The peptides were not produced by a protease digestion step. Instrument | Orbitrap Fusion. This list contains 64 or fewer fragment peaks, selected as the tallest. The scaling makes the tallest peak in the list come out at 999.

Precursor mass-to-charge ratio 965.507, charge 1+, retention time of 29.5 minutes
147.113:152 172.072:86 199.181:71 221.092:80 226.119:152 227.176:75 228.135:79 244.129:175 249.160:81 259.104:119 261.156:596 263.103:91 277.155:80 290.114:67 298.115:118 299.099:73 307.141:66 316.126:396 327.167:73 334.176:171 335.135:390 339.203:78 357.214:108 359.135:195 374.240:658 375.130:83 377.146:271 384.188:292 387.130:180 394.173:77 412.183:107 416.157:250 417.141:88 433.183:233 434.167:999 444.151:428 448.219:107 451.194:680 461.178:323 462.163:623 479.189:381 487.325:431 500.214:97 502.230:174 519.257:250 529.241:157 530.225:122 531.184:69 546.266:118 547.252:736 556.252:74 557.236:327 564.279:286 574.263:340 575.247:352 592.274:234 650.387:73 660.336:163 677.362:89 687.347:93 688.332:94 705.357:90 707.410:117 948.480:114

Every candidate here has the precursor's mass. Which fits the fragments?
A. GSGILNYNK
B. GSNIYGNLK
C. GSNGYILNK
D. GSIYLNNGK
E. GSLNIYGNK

C, sequence GSNGYILNK.

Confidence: 99%
Assigned peaks: 147.11: y1, 259.10: b3, 261.16: y2, 298.12: b4-H2O, 299.10: b4-NH3, 316.13: b4, 334.18: GYI internal, 335.14: NGY internal, 374.24: y3, 448.22: NGYI internal, 451.19: a5, 461.18: b5-H2O, 462.16: b5-NH3, 479.19: b5, 487.33: y4, 564.28: a6, 574.26: b6-H2O, 575.25: b6-NH3, 592.27: b6, 650.39: y5, 677.36: a7, 687.35: b7-H2O, 688.33: b7-NH3, 705.36: b7, 707.41: y6, 948.48: p-NH3